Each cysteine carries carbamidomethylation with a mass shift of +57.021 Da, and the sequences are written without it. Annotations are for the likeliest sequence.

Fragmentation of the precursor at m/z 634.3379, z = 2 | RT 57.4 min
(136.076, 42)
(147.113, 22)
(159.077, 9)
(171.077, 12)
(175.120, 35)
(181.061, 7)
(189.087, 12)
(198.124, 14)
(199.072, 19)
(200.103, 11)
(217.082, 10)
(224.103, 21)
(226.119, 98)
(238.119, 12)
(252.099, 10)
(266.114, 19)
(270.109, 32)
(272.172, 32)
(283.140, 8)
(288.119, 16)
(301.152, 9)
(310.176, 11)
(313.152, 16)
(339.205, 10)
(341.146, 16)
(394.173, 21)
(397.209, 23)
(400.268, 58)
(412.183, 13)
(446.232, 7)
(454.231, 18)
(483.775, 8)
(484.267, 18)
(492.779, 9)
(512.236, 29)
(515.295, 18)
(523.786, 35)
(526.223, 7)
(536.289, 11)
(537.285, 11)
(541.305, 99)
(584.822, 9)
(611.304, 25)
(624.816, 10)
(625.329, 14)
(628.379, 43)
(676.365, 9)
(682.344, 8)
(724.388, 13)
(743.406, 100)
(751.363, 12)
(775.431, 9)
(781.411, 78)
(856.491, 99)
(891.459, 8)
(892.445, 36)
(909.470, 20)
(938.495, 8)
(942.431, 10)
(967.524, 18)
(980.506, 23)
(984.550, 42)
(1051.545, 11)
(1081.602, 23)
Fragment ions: 175.12 (y(1)), 272.17 (y(2)), 400.27 (y(3)), 515.30 (y(4)), 628.38 (y(5)), 743.41 (y(6)), 856.49 (y(7)), 984.55 (y(8)), 492.78 (y(8) 2+), 1081.60 (y(9)), 541.31 (y(9) 2+), 584.82 (y(10) 2+), 412.18 (b(4)), 967.52 (y(8)-NH3), 483.78 (y(8)-H2O 2+), 484.27 (y(8)-NH3 2+), 266.11 (b(3)-H2O), 394.17 (b(4)-H2O), 159.08 (a(2)), 625.33 (p-H2O 2+), 198.12 (PQ-CO internal), 226.12 (PQ internal), 313.15 (SPQ internal), 339.21 (PQI internal), 454.23 (PQID internal), 682.34 (PQIDLD internal)
Interpretation: (+42.01)-GSPQIDLDKPR [firm]
Molecular formula: C54H90N16O19; Theoretical neutral mass: 1266.6568 Da; Mass error: +3.5 ppm; Share of listed intensity explained: 56%; Taxon: Bombyx mori; Neutral mass: 1266.661 Da; Stretches of unproven order: none
Probable second peptide in the scan: ESAAQGLVDSYK, charge 2, m/z 634.31; its peaks: 147.11 (y(1)), 217.08 (b(2)), 288.12 (b(3)), 310.18 (y(2)), 397.21 (y(3)), 512.24 (y(4)), 611.30 (y(5)), 724.39 (y(6)), 781.41 (y(7)), 909.47 (y(8)), 980.51 (y(9)), 1051.55 (y(10))

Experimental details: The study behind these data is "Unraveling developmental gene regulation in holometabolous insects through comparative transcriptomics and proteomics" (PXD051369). Sample: Bombyx mori. Recorded for this sample: material: whole animal; time: pupa, day 3 post-pupation; stage: pupa. The sample was digested using trypsin. How were the spectra acquired? On Orbitrap Exploris 480, using HCD.